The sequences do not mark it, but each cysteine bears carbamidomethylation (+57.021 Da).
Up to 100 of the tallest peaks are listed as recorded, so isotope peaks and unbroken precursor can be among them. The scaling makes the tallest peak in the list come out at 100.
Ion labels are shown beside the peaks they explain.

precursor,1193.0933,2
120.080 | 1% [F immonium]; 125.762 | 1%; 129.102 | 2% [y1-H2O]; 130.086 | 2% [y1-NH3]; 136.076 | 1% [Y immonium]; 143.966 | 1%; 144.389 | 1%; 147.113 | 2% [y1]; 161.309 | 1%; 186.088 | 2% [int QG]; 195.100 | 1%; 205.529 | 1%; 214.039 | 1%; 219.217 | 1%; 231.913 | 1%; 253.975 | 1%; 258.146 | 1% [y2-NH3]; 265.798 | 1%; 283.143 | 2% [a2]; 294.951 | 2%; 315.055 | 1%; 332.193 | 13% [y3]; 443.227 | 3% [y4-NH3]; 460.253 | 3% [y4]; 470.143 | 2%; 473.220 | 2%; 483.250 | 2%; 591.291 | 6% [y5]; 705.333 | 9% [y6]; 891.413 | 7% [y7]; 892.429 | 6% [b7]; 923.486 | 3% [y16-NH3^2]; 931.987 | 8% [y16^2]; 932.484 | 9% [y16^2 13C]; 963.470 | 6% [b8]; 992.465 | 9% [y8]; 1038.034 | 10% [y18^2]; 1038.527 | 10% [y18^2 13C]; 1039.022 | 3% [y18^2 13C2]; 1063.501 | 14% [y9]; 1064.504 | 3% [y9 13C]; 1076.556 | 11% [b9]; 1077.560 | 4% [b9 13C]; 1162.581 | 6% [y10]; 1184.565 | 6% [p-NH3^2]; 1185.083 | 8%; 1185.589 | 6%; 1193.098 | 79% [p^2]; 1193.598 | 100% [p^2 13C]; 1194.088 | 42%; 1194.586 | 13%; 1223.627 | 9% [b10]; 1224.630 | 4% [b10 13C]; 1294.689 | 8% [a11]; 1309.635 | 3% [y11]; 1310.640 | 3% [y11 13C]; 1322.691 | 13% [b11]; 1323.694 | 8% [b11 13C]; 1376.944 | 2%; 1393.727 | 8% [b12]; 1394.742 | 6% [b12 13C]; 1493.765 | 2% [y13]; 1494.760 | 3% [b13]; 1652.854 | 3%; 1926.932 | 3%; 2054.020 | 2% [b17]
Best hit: YFPDRNVALFVATWNMQGQK - very high, 99%
Modifications: none
Formula: C110H161N29O29S
Protein match: Phosphatidylinositol polyphosphate 5-phosphatase type IV (INPP5E, Q9NRR6)
Measured neutral mass: 2384.172 Da
Residues the ladder does not order: Y1-F2, P3-D4, R5-V7, G18-Q19

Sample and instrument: The specimen is from Homo sapiens. The protease used was trypsin. Fragmentation: HCD.